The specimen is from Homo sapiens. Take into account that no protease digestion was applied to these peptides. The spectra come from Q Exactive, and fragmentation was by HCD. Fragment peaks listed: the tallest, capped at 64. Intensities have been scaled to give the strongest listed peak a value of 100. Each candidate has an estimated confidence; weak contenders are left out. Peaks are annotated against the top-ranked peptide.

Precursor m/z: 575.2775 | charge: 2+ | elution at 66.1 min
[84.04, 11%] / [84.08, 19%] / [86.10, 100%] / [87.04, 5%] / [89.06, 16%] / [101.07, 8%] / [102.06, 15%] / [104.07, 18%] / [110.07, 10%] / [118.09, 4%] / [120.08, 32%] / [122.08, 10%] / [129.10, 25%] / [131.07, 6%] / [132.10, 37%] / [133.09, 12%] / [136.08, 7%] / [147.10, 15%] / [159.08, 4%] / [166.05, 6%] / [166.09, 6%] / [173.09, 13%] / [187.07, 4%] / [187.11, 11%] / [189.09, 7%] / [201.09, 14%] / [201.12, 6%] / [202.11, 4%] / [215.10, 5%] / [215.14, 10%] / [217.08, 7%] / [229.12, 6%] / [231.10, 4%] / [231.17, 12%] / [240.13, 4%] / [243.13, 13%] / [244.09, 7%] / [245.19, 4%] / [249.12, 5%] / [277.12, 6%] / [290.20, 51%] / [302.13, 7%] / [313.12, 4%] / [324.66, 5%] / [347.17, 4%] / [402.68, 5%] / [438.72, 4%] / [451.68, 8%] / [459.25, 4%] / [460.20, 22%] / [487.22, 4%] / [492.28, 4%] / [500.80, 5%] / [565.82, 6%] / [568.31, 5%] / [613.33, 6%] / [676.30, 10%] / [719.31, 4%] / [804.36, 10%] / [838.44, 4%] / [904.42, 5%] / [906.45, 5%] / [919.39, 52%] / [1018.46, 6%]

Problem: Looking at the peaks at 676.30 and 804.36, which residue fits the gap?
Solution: A gap of 128.06 fits glutamine (Q), residue mass 128.06.

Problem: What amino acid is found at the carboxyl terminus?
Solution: Leucine or isoleucine (L/I).

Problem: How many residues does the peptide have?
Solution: 10 amino acid residues.

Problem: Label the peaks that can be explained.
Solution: 132.10 -> y1+, 231.17 -> y2+, 201.09 -> b2+, 676.30 -> b6+, 804.36 -> b7+, 402.68 -> b7++, 919.39 -> b8+, 460.20 -> b8++, 1018.46 -> b9+, 451.68 -> b8-NH3++, 173.09 -> a2+, 187.11 -> internal DV-CO, 215.10 -> internal DV, 244.09 -> internal QD, 84.04 -> immonium E-H2O, 86.10 -> immonium L/I, 101.07 -> immonium Q, 102.06 -> immonium E, 120.08 -> immonium F

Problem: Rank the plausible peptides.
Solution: AERDGFQDVL
Confidence: 90%

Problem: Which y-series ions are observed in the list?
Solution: y1 and y2.